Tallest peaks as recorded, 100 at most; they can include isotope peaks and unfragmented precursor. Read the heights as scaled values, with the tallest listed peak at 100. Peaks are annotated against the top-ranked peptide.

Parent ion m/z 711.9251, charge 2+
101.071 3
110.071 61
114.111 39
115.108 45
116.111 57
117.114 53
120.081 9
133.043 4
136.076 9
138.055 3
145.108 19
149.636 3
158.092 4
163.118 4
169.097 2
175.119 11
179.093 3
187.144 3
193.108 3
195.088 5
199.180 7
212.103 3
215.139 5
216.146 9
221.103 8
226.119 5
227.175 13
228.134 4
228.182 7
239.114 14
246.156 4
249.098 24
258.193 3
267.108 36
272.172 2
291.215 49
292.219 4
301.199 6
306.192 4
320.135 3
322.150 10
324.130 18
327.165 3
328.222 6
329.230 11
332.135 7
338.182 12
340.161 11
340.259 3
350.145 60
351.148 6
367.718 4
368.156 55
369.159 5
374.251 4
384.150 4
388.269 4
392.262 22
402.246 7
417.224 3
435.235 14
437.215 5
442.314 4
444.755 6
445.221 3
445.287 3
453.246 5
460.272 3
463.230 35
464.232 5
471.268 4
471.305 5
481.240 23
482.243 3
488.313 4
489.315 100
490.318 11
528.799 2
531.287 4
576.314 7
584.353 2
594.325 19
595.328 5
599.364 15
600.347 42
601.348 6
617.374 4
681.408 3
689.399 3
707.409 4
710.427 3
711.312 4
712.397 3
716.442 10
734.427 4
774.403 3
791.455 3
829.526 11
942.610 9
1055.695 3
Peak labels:
489.32	y3
110.07	imm. H
350.15	b3-H2O
116.11	tag reporter
368.16	b3
117.11	tag reporter
291.22	y1
115.11	tag reporter
600.35	y4-NH3
114.11	tag reporter
267.11	b2
463.23	b4-H2O
249.10	b2-H2O
481.24	b4
392.26	y2
594.33	b5
145.11	intact tag
599.36	y4-H2O
239.11	a2
227.18	internal IL
490.32	y3 13C
829.53	y6
340.16	a3
716.44	y5
942.61	y7
576.31	b5-H2O
199.18	internal IL-CO
328.22	internal TIL
351.15	b3-H2O 13C
601.35	y4-NH3 13C
464.23	b4-H2O 13C
471.31	y3-H2O
595.33	b5 13C
369.16	b3 13C
226.12	internal QP
453.25	a4
215.14	internal TI
707.41	b6
374.25	y2-H2O
617.37	y4
228.13	internal VQ
292.22	y1 13C
101.07	imm. Q
187.14	internal TI-CO
689.40	b6-H2O
1055.70	y8
327.17	internal QPT
340.26	internal ILL
482.24	b4 13C
Matches:
1) [Acetyl]-SHTILLVQPTK[iTRAQ4plex] 0.99
Modified residues: acetylation on the N-terminus and an iTRAQ 4-plex tag on K11
Molecular formula: C62[13C]3H111N16[15N]O18
Calculated mass: 1421.8364 Da
Intensity explained: 78%
Cleavages seen: 9 of 10
Taxon: Mus musculus
Precursor neutral mass: 1421.836 Da

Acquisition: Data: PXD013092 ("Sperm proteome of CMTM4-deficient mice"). Organism of origin: Mus musculus. The proteins had been digested by trypsin. Data acquired on Q Exactive.